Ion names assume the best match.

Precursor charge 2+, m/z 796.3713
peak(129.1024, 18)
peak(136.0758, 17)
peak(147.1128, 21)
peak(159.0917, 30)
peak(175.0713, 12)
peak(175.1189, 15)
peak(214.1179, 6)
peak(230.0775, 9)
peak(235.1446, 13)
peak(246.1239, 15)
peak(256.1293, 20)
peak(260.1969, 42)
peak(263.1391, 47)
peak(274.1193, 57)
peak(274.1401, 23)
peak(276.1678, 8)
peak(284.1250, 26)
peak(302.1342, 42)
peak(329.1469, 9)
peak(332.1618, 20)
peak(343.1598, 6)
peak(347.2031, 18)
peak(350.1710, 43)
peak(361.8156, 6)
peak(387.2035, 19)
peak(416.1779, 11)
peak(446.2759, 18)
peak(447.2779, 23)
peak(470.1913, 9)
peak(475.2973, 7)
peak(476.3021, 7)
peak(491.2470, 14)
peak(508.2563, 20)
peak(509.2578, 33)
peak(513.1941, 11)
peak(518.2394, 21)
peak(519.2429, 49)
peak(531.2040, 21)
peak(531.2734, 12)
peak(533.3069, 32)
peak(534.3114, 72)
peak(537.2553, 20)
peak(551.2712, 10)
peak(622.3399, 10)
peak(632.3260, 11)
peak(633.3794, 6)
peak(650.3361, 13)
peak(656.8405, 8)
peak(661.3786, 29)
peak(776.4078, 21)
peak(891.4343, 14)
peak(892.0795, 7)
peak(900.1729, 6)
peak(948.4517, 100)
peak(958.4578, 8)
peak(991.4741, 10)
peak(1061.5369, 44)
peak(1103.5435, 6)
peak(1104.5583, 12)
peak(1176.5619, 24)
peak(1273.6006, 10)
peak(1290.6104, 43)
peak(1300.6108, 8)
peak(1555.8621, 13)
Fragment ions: y1 +R 175.1189, y2 +T 276.1678, y3 +A 347.2031, y4 +K 475.2973, y5 +W 661.3786, y6 +D 776.4078, y7 +D 891.4343, y8 +G 948.4517, y9 +I 1061.5369, y9^2+ 531.2734, y10 +D 1176.5619, y11 +N 1290.6104, b3 +(fo)-SSV 302.1342, b4 +N 416.1779, b5 +D 531.2040, b3-H2O 284.1250, b5-H2O 513.1941, a2 175.0713, a3 274.1401, internal VND 329.1469, internal NDI 343.1598, Imm-W 159.0917
Possible peptides: {"(fo)-SSVNDIGDDWKATR": "favoured"}
Measured neutral mass: 1590.728 Da

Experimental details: organism=Homo sapiens. Synthetic FUBI activity-based probes (FUBI-PA, FUBI-Dha) and an uncleavable triazole-linked Di-FUBI were used to pull down interacting enzymes from HEK293T cell lysates, with controls such as full-length FUBI, DMSO and apyrase ATP depletion. enzyme=trypsin. MS instrument: Orbitrap Exploris 480. The peak lists were processed by MaxQuant, which moves fragments of known charge to their 1+ m/z.